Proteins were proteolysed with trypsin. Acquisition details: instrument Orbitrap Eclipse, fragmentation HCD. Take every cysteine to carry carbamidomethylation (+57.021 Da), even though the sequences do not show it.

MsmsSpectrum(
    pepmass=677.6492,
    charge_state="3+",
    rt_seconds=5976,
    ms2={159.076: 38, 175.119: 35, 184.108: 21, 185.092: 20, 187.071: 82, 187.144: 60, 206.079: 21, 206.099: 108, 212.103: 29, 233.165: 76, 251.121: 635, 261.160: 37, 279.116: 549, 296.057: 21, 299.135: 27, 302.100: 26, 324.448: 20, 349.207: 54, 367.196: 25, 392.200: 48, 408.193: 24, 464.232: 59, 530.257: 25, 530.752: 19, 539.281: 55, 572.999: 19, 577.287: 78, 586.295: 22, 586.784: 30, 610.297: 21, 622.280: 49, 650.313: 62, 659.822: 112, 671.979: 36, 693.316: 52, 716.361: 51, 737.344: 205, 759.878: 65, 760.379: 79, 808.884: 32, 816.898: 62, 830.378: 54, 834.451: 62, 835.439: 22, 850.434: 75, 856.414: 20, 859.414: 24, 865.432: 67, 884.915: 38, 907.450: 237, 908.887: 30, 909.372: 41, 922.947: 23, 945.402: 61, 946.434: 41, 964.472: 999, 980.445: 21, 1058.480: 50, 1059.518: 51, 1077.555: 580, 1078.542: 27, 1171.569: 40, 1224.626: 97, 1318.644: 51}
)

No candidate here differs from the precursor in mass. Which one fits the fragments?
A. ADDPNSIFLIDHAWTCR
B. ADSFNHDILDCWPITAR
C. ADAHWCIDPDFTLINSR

ADDPNSIFLIDHAWTCR, option A. b and y ions with a match: 18 for A, 4 for B and 4 for C.

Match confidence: near certain
Interpreted peaks:
159.076  a2
175.119  y1
187.071  b2
302.100  b3
577.287  y9-H2O 2+
586.295  y9 2+
622.280  y4
659.822  y10 2+
671.979  precursor-NH3 3+
693.316  y5
716.361  y11 2+
759.878  y12 2+
760.379  y12 2+ isotope
816.898  y13 2+
830.378  y6
856.414  y14-H2O 2+
865.432  y14 2+
922.947  y15 2+
945.402  y7
980.445  y16 2+
1058.480  y8
1171.569  y9
1318.644  y10
Another precursor seems to contribute: MFIGGLSWDTTK [z=2] - b2 279.116, y3 349.207, b3 392.200, y5 650.313, y6 737.344, y7 850.434, y8 907.450, y9 964.472, y10 1077.555, y11 1224.626